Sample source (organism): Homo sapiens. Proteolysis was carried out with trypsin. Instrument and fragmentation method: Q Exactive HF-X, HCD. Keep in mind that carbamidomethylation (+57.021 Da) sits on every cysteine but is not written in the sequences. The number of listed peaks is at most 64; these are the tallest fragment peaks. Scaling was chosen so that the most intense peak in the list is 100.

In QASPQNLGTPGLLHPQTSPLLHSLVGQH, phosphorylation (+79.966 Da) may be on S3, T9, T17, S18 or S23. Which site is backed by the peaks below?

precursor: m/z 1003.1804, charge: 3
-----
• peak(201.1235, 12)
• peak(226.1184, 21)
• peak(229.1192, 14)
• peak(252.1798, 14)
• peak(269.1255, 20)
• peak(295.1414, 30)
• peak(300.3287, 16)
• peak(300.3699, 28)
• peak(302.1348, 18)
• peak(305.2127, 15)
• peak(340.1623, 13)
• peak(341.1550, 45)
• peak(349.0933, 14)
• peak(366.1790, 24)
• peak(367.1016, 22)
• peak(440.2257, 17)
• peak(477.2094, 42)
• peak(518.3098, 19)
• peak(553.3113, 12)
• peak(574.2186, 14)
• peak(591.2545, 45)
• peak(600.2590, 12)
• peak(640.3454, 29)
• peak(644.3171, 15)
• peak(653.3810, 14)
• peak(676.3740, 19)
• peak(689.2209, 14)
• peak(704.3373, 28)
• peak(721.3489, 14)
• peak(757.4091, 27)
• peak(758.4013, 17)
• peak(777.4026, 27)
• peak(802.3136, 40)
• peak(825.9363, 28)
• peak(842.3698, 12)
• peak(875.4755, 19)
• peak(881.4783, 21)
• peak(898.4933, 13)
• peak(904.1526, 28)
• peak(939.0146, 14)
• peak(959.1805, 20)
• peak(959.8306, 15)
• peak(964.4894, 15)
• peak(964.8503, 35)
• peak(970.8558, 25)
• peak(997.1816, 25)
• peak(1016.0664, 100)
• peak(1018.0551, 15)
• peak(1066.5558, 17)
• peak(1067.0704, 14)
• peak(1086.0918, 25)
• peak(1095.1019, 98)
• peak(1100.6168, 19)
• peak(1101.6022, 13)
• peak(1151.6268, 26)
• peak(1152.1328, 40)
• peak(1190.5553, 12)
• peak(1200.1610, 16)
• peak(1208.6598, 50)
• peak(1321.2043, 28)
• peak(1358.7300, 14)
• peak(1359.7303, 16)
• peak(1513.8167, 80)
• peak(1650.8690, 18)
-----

It is S3, and not T9, that fits y21²⁺ at 1095.1019, y23²⁺ at 1208.6598 and y25²⁺ at 1321.2043. Fits S3, not T17: y19²⁺ at 1016.0664, y21²⁺ at 1095.1019 and y14 at 1513.8167. The site that agrees with y19²⁺ at 1016.0664, y21²⁺ at 1095.1019 and y14 at 1513.8167 is S3 and not S18. Localized to S3: QAS[Phospho]PQNLGTPGLLHPQTSPLLHSLVGQH.

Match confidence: almost certain
Fragment ions:
* 201.1235 = SL internal
* 226.1184 = PQ internal
* 269.1255 = b3-H3PO4
* 340.1623 = PQN internal
* 341.1550 = y3
* 349.0933 = b3-H2O
* 366.1790 = b4-H3PO4
* 367.1016 = b3
* 440.2257 = y4
* 518.3098 = PGLLH internal
* 553.3113 = y5
* 640.3454 = y6
* 689.2209 = b6-NH3
* 721.3489 = b7-H3PO4
* 757.4091 = y14²⁺
* 777.4026 = y7
* 802.3136 = b7-NH3
* 825.9363 = y15²⁺
* 939.0146 = y17²⁺
* 997.1816 = prec-H2O³⁺
* 1016.0664 = y19²⁺
* 1067.0704 = b21-H3PO4²⁺
* 1086.0918 = y21-H2O²⁺
* 1095.1019 = y21²⁺
* 1100.6168 = y10
* 1151.6268 = y22²⁺
* 1152.1328 = y22²⁺ 13C
* 1200.1610 = y23-NH3²⁺
* 1208.6598 = y23²⁺
* 1321.2043 = y25²⁺
* 1513.8167 = y14
* 1650.8690 = y15